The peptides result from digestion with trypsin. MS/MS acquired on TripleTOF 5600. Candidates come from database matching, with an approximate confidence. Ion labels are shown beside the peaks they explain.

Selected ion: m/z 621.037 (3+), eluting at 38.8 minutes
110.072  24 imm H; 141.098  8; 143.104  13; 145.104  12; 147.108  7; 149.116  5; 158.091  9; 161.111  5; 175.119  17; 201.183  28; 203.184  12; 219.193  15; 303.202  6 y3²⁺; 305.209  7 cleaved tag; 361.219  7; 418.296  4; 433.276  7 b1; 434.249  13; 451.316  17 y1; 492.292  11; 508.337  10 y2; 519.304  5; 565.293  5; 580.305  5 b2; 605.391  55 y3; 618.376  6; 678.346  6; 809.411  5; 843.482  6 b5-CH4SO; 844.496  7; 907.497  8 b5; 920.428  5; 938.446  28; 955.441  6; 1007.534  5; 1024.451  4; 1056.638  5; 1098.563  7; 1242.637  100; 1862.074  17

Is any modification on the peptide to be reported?
Yes, record an iTRAQ 8-plex tag on the N-terminus, oxidation on M2 and an iTRAQ 8-plex tag on K11.

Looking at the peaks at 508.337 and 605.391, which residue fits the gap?
The residue mass of proline (P) is 97.053, which matches the gap of 97.054.

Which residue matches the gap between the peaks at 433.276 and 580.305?
Delta = 147.029; match: methionine (M) with oxidation (residue mass 147.035).

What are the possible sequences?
{"(itraq8)-QM(ox)VIDVLHPGK(itraq8)": "90%"}